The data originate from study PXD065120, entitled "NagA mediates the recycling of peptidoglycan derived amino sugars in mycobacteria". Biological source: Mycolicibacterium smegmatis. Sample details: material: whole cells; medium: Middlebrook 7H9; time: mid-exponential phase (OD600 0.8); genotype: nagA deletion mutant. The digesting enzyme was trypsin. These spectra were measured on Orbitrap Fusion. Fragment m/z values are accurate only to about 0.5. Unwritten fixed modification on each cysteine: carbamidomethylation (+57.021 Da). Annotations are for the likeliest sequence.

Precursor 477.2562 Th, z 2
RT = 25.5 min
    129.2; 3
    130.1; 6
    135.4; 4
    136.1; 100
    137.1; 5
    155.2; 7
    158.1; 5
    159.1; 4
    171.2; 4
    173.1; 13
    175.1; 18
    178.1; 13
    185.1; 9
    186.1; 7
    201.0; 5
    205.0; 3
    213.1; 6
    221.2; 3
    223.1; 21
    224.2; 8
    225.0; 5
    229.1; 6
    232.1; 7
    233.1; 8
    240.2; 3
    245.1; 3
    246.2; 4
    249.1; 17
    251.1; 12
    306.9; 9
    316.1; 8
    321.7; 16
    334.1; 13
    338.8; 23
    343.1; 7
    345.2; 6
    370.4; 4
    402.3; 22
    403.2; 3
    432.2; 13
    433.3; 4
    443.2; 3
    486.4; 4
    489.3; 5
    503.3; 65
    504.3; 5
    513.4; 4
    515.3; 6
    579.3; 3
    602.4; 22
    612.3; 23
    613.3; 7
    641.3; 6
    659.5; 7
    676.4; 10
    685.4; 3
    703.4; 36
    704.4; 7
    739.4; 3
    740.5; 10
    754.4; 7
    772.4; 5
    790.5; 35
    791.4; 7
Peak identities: 158.1 [y(1)-NH3], 175.1 [y(1)], 223.1 [a(2)], 229.1 [y(2)-NH3], 233.1 [b(2)-H2O], 246.2 [y(2)], 251.1 [b(2)], 334.1 [b(3)-H2O], 345.2 [y(3)], 402.3 [y(4)], 403.2 [y(4) 13C], 486.4 [y(5)-NH3], 503.3 [y(5)], 504.3 [y(5) 13C], 602.4 [y(6)], 685.4 [y(7)-H2O], 703.4 [y(7)], 704.4 [y(7) 13C], 772.4 [y(8)-H2O], 790.5 [y(8)], 791.4 [y(8) 13C]
Putative peptide: YSTVTGVAR (firm)
Chemical formula: C41H68N12O14; Matched intensity: 43%; Bonds covered: 8 of 8; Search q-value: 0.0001; Species: Mycolicibacterium smegmatis; Observed mass: 952.498 Da; Residues the ladder does not order: none